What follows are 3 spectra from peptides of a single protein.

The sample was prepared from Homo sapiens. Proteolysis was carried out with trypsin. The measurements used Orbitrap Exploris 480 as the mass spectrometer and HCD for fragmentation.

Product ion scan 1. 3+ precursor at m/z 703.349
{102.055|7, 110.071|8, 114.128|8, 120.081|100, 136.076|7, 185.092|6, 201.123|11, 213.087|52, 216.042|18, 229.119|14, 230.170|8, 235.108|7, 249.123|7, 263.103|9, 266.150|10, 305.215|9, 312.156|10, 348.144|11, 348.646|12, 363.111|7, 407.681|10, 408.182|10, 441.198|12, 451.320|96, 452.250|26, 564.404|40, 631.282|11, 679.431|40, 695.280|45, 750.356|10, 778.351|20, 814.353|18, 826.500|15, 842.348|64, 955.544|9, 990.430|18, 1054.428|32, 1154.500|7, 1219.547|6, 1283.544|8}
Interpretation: (tmtpro)-M(ox)Y(ph)FPDVEFDIK(tmtpro)
Confidence: 0.99
Annotated peaks: 102.055 -> Imm-E, 120.081 -> Imm-F, 136.076 -> Imm-Y, 185.092 -> int(PD-CO), 201.123 -> int(VE-CO), 213.087 -> int(PD), 216.042 -> Imm-Y(ph), 229.119 -> int(VE), 235.108 -> int(FD-CO), 263.103 -> int(FD), 305.215 -> intact tag, 312.156 -> int(PDV), 441.198 -> int(PDVE), 451.320 -> y_1, 452.250 -> b_1, 564.404 -> y_2, 631.282 -> b_2-CH4SO, 679.431 -> y_3, 695.280 -> b_2, 778.351 -> b_3-CH4SO, 814.353 -> a_3, 826.500 -> y_4, 842.348 -> b_3, 955.544 -> y_5, 990.430 -> b_5-CH4SO, 1054.428 -> b_5

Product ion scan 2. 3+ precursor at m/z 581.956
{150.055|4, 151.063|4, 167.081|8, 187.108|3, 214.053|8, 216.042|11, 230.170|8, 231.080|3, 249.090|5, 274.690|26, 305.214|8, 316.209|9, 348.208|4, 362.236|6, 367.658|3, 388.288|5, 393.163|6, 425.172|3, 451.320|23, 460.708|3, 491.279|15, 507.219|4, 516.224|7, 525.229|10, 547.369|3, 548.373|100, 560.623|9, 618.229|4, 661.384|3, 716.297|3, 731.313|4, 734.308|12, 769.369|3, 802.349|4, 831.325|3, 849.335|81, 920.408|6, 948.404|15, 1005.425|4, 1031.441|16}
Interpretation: (tmtpro)-GEY(ph)DVTM(ox)PK(tmtpro)
Confidence: 0.99
Annotated peaks: 216.042 -> Imm-Y(ph), 231.080 -> int(TM(ox)-H2O), 249.090 -> int(TM(ox)), 274.690 -> y_2^2, 305.214 -> intact tag, 316.209 -> y_3-CH4SO^2, 348.208 -> y_3^2, 362.236 -> b_1, 451.320 -> y_1, 491.279 -> b_2, 548.373 -> y_2, 560.623 -> prec-CH4SO^3, 716.297 -> b_3-H2O, 734.308 -> b_3, 831.325 -> b_4-H2O, 849.335 -> b_4, 920.408 -> a_5, 948.404 -> b_5, 1031.441 -> b_6-H2O

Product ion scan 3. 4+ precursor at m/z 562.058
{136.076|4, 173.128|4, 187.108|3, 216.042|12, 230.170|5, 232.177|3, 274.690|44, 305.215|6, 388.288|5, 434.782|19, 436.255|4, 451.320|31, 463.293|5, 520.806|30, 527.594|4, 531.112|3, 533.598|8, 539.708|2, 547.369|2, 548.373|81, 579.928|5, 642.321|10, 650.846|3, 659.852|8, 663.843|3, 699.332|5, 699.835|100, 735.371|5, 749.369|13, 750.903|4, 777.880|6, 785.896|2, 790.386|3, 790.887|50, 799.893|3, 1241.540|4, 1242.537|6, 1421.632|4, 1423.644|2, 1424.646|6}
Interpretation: (tmtpro)-MK(tmtpro)GDY(ph)DVTVPK(tmtpro)
Confidence: 0.99
Annotated peaks: 136.076 -> Imm-Y, 216.042 -> Imm-Y(ph), 274.690 -> y_2^2, 305.215 -> intact tag, 434.782 -> b_2^2, 436.255 -> b_1, 451.320 -> y_1, 463.293 -> b_3^2, 520.806 -> b_4^2, 531.112 -> int(GDY(ph)D), 548.373 -> y_2, 642.321 -> b_5^2, 699.835 -> b_6^2, 749.369 -> b_7^2, 790.887 -> b_8-H2O^2, 799.893 -> b_8^2

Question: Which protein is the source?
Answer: Neuroblast differentiation-associated protein AHNAK (AHNAK, Q09666).